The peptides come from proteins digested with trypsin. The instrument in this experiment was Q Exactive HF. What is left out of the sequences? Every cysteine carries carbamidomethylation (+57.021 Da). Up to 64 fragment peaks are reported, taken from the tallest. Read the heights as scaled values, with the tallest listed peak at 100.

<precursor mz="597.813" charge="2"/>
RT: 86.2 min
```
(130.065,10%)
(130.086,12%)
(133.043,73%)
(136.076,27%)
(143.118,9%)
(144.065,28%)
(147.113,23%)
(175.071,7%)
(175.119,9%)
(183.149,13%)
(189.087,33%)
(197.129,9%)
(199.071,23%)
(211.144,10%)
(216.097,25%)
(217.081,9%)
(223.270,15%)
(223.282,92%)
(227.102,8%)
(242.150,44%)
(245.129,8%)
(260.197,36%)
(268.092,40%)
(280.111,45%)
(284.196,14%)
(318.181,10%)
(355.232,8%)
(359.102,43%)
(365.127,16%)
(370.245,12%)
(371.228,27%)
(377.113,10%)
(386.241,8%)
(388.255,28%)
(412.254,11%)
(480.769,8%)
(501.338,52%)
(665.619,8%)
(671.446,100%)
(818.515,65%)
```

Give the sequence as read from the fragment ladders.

Precursor at m/z 597.813 and 2+, hence neutral mass 1193.611 Da.

The y ladder begins at 19.018 (water plus a proton) and is read from the C-terminus:
y1 147.113: +128.095 = K
y2 260.197: +113.084 = L/I
y3 388.255: +128.058 = Q
y4 501.338: +113.083 = L/I
y6 671.446: +170.108 = possibly A + V, or G + L/I (order not shown)
y7 818.515: +147.069 = F
Last y ion to whole peptide (MH+): 376.10 = residues left unassigned

The b ladder begins at 1.007 (a proton) and is read from the N-terminus:
b2 217.081: +216.074 = possibly D + T, or E + S (order not shown)
b3 377.113: +160.032 = C(+57.02)

So far the sequence reads (216.074 Da)CF(170.108 Da)LQLK, with masses in place of the unread parts. L stands for leucine or isoleucine, which have the same mass.

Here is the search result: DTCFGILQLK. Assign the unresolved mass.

Gap 216.074 -> DT (216.075)
Gap 170.108 -> GI (170.106)
Peptide mass: 1193.611 Da (calculated).

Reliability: 99%
Marked peaks: y1-NH3 = 130.086; immonium C(cam) = 133.043; y1 = 147.113; a2 = 189.087; b2-H2O = 199.071; b2 = 217.081; int LQ = 242.150; y2 = 260.197; int GIL = 284.196; int FGI = 318.181; int ILQ = 355.232; b3-H2O = 359.102; int CFG = 365.127; y3-H2O = 370.245; y3-NH3 = 371.228; b3 = 377.113; y3 = 388.255; int GILQ = 412.254; y4 = 501.338; y6 = 671.446; y7 = 818.515